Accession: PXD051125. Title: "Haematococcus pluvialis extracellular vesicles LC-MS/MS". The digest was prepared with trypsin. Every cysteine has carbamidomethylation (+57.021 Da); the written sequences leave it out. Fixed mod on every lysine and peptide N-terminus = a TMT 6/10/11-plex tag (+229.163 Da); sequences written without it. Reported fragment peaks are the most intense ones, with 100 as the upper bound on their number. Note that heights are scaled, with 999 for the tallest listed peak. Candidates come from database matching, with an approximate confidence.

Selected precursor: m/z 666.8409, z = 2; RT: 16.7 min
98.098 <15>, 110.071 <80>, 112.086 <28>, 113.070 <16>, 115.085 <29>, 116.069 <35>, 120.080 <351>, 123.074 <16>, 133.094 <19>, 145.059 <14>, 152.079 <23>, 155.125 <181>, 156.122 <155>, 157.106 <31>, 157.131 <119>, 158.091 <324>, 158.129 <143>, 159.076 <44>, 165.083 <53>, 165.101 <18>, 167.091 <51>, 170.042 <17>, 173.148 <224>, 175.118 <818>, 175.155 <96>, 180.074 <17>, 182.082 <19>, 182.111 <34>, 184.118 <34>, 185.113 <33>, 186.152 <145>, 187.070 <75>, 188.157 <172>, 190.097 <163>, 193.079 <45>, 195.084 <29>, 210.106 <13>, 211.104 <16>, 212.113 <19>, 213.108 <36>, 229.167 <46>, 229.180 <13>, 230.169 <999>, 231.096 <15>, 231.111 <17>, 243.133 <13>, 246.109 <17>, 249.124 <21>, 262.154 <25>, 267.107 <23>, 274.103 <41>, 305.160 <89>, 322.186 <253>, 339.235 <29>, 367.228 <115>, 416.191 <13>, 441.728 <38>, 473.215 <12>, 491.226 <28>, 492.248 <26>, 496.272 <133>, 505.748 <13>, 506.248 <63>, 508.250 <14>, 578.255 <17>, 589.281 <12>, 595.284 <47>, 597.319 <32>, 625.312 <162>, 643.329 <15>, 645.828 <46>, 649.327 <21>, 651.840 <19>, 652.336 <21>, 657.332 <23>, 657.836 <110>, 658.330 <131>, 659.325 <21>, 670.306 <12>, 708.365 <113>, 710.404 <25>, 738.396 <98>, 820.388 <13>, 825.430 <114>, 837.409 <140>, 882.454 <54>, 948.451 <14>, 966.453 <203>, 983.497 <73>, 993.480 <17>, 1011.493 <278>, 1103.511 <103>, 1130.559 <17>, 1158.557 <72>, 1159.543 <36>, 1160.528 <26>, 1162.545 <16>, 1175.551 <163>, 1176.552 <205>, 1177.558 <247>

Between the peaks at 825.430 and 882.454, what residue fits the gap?
The gap comes to 57.024. The residue that fits is glycine (G), residue mass 57.021.

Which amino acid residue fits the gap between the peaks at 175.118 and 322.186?
The distance between the peaks is 147.068, which fits the residue mass of phenylalanine (F), 147.068.

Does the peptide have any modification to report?
No, none.

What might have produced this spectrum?
HEELSGEFR
Certainty: 0.99
Close rivals: none in contention

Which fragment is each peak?
H immonium	110.071
R-17 immonium	112.086
F immonium	120.080
internal SG	145.059
y1-18	157.106
y1-17	158.091
internal GE-28	159.076
y1	175.118
internal GE	187.070
cleaved tag	230.169
internal EL	243.133
internal SGE	274.103
y2-17	305.160
y2	322.186
a1	339.235
b1	367.228
b6^2+	441.728
y4-17	491.226
b2	496.272
b7^2+	506.248
y4	508.250
y5-17	578.255
y5	595.284
a3	597.319
b3	625.312
p-18^2+	657.836
p-17^2+	658.330
y6	708.365
a4	710.404
b4	738.396
y7-17	820.388
b5	825.430
y7	837.409
b6	882.454
y8-18	948.451
y8	966.453
a7	983.497
b7-18	993.480
b7	1011.493
a8	1130.559
b8	1158.557

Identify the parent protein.
Nucleosome assembly protein (HaLaN_10781, A0A699Z6D3, Haematococcus lacustris), residues 44 to 52 (not unique: other genes encoding it, 1).

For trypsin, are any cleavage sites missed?
No missed sites.

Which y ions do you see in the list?
y1, y2, y4, y5, y6, y7 and y8.

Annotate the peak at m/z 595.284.
The signal at m/z 595.284 is annotated y5: the last 5 residues (SGEFR), charge 1+.